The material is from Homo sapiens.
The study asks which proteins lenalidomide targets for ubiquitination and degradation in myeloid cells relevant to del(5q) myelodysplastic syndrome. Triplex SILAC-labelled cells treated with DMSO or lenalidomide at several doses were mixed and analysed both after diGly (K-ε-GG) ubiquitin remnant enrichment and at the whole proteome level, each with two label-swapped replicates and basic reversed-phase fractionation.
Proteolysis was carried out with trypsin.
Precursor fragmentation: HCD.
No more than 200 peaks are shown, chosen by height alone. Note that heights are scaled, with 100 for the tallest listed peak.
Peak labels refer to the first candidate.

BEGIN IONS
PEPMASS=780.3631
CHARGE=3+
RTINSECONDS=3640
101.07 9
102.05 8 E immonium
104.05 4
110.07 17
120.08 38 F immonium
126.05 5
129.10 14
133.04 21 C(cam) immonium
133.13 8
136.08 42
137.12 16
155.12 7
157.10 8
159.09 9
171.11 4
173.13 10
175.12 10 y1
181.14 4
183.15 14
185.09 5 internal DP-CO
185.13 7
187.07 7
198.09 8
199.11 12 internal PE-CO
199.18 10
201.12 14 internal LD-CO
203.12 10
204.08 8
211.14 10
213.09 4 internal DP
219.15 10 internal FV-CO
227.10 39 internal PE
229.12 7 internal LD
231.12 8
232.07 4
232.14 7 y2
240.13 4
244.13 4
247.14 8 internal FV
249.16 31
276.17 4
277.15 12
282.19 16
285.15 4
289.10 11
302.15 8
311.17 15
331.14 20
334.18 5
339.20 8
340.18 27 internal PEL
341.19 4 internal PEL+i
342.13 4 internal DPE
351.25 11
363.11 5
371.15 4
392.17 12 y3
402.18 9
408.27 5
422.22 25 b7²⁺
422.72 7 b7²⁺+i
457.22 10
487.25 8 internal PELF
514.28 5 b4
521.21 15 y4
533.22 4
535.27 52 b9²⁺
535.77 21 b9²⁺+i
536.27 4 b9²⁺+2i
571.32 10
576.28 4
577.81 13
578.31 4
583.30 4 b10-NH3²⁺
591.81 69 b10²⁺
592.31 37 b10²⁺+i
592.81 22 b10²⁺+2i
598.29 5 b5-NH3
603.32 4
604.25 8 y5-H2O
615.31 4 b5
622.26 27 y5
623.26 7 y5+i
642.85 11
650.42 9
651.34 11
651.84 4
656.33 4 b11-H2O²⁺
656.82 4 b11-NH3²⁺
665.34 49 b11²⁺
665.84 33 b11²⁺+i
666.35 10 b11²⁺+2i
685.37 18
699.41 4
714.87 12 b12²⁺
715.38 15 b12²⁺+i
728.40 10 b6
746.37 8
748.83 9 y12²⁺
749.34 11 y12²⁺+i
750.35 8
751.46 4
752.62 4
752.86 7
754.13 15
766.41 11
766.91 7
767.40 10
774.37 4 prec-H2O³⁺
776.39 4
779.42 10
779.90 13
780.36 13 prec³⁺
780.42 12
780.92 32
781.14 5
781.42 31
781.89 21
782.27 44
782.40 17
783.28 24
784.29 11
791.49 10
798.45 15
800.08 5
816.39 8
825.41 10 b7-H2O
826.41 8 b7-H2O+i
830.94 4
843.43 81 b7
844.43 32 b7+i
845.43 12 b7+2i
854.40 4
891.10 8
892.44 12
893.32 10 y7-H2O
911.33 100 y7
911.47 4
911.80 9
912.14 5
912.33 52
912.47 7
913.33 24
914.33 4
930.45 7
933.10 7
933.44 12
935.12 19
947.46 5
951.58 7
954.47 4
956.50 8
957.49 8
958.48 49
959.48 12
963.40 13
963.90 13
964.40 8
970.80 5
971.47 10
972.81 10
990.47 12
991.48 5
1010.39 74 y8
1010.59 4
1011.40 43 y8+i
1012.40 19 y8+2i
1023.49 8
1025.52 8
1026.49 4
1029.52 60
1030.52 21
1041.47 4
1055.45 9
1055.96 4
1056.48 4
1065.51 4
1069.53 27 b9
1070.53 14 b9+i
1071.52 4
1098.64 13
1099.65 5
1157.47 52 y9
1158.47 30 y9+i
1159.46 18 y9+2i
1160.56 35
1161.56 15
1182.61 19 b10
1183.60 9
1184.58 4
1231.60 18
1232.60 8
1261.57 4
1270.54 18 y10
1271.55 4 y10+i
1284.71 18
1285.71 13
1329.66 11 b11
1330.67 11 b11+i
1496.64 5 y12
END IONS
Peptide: RKNDTLDPELFVEC[Carbamidomethyl]TEC[Carbamidomethyl]GR
Confidence: 0.99
PTMs: carbamidomethylation on C14 and carbamidomethylation on C17 | Formula: C96H155N29O35S2 | Calculated monoisotopic mass: 2338.0682 Da | Matched intensity: 47% | Protein: Histone acetyltransferase p300 (EP300, Q09472) | Residues: 1234-1252 | Taxon: Homo sapiens | Order not shown by the fragments: R1-D4, P8-E9, E13-C14